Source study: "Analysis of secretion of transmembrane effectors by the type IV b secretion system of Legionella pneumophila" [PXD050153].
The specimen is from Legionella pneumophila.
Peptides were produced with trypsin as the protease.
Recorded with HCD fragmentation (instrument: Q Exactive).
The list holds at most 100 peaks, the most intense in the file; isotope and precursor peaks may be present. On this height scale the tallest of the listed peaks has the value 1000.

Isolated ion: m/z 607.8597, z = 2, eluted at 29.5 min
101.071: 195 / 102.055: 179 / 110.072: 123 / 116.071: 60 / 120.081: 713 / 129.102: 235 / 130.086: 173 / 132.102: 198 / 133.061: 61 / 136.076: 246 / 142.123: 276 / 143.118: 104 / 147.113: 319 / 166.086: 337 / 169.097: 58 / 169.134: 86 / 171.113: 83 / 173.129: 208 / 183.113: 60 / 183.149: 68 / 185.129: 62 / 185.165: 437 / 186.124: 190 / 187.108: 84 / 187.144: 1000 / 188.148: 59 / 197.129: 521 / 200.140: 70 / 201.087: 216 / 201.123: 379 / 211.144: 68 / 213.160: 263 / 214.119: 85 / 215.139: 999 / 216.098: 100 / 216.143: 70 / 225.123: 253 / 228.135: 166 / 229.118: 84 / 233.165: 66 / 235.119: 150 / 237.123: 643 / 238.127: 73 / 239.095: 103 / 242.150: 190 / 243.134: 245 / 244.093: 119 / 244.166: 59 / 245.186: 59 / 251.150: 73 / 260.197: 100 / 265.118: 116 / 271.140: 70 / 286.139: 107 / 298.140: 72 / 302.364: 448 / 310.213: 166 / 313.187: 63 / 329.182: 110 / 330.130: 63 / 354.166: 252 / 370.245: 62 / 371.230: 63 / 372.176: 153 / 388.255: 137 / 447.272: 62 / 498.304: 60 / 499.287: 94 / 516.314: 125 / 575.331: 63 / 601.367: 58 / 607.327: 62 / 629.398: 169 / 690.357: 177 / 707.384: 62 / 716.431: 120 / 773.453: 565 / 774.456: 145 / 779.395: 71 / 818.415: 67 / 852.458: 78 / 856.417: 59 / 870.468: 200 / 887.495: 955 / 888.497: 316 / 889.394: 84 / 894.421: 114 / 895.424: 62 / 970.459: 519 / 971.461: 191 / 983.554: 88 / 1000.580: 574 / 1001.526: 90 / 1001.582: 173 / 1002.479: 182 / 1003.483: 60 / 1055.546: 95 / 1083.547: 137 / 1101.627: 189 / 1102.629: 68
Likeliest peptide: ITINGSLQQLK
ID confidence: 0.99
Mods: none
Formula: C53H95N15O17
Monoisotopic mass: 1213.7030 Da
Bond coverage: 10 of 10
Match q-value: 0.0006
Observed mass: 1213.705 Da
Stretches of unproven order: none
Ions assigned: imm. Q = 101.071, y1-18 = 129.102, y1-17 = 130.086, y1 = 147.113, a2 = 187.144, a2+i = 188.148, b2-18 = 197.129, b2 = 215.139, b2+i = 216.143, y2 = 260.197, b3-18 = 310.213, internal TIN = 329.182, y3-18 = 370.245, y3-17 = 371.230, y3 = 388.255, y4-18 = 498.304, b5 = 499.287, y4 = 516.314, y5 = 629.398, y6 = 716.431, y7 = 773.453, y7+i = 774.456, y8-17 = 870.468, y8 = 887.495, y8+i = 888.497, y9-17 = 983.554, y9 = 1000.580, y9+i = 1001.582, y10 = 1101.627, y10+i = 1102.629